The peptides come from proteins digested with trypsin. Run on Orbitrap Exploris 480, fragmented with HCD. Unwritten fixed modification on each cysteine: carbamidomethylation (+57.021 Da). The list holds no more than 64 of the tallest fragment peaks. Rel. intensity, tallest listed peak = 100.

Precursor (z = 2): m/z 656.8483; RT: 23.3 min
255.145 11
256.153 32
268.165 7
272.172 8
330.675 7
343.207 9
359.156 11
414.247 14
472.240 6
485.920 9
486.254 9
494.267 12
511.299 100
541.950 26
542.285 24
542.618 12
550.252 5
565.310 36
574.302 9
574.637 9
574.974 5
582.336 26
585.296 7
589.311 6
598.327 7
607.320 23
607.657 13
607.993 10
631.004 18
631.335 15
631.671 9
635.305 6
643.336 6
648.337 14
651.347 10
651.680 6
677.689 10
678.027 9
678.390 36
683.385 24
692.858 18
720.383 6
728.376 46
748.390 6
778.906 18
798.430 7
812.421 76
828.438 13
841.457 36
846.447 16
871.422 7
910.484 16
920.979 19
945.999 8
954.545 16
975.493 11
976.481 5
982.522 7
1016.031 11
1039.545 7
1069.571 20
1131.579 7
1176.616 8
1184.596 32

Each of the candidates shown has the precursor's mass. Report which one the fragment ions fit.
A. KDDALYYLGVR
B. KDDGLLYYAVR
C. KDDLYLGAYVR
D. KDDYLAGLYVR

C, sequence KDDLYLGAYVR.

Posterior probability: 99%
Assigned peaks:
- b3, 359.156
- b4, 472.240
- y5, 565.310
- b5, 635.305
- prec-NH3++, 648.337
- y6, 678.390
- b6, 748.390
- y7, 841.457
- y8, 954.545
- y9, 1069.571
- y10, 1184.596
Further peaks fit a co-eluting peptide: RGQGPETTIVHHAAPAPVAASVGVEYTAPAAPR/5 at m/z 656.55, with y2 272.172, y3 343.207, y4 414.247, y5 511.299, y6 582.336, y7 683.385, y8 846.447, y9 975.493, y11 1131.579, b11 1176.616